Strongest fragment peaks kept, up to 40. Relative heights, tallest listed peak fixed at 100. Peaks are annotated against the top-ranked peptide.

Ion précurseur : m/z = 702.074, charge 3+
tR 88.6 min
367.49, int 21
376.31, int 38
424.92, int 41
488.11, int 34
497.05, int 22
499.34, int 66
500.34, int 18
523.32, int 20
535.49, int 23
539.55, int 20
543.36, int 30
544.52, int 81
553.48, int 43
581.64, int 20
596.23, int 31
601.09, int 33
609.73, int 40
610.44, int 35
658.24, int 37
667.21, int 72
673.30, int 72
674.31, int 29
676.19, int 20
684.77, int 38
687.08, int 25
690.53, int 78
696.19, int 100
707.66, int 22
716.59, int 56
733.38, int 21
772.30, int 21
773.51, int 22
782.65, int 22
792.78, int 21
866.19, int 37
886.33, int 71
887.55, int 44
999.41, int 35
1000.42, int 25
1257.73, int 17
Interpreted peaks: 367.49 b5^2+, 424.92 b6^2+, 499.34 b3, 553.48 b9^2+, 596.23 b4, 609.73 b10^2+, 667.21 b11^2+, 673.30 y6, 674.31 y6 isotope, 696.19 prec-H2O^3+, 716.59 b12^2+, 733.38 b5, 772.30 y7, 886.33 y8, 999.41 y9, 1000.42 y9 isotope
Putative IDs:
1. [TMT6plex]-GLVPHN[Deamidated]GSLINVGSLLQR: 90%
Modified residues: a TMT 6/10/11-plex tag on the N-terminus and deamidation on N6
Molecular formula: C90[13C]4H159N26[15N]O27
Calculated monoisotopic mass: 2103.2003 Da
Protein: Cell cycle and apoptosis regulator protein 2 (Ccar2, Q8VDP4)
Organism: Mus musculus
Order not shown by the fragments: G1-V3, G7-L9, G13-R18

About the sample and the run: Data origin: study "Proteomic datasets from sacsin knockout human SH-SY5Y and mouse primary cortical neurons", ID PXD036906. The sample was taken from Mus musculus. Digestion: trypsin. Peptide fragmentation: CID. Low-resolution MS/MS; allow 0.5 m/z on fragment masses.